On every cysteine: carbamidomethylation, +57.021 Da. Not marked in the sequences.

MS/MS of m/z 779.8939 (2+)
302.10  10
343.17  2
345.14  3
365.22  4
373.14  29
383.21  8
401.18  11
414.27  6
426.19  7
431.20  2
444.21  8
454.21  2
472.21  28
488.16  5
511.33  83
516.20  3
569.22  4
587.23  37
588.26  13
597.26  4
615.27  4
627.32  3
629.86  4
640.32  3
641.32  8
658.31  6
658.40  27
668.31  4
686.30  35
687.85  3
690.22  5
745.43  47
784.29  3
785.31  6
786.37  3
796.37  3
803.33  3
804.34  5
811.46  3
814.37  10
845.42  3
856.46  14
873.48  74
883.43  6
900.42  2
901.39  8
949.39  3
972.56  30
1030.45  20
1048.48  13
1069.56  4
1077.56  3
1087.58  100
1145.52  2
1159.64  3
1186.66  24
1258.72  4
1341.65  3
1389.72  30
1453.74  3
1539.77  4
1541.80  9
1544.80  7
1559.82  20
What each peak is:
414.27  y(4)
511.33  y(5)
658.40  y(6)
745.43  y(7)
873.48  y(8)
972.56  y(9)
1087.58  y(10)
1186.66  y(11)
302.10  b(3)
373.14  b(4)
472.21  b(5)
587.23  b(6)
686.30  b(7)
814.37  b(8)
901.39  b(9)
1048.48  b(10)
1145.52  b(11)
1341.65  b(13)
856.46  y(8)-NH3
1069.56  y(10)-H2O
569.22  b(6)-H2O
1030.45  b(10)-H2O
345.14  a(4)
444.21  a(5)
658.31  a(7)
786.37  a(8)
365.22  internal PPVA
Possible identities: {"DADAVDVQSFPPVAK": "almost certain, 99%"}
Calculated monoisotopic mass: 1557.7675 Da | Matched intensity: 75% | Backbone bonds with an ion: 10 of 14 | Precursor neutral mass: 1557.773 Da

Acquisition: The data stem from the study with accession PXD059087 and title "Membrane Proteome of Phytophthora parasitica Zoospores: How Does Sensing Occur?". The origin of the sample is Phytophthora nicotianae. Sample details: material: zoospore flagella membrane fraction; time: zoospore stage; medium: V8 liquid medium, then 2% water agar for 7 days, zoospores released in water; extract: membrane-enriched (Mem-PER), SDS-PAGE gel band in-gel tryptic digest. Peptides were generated by digestion with trypsin. Recorded on timsTOF Pro.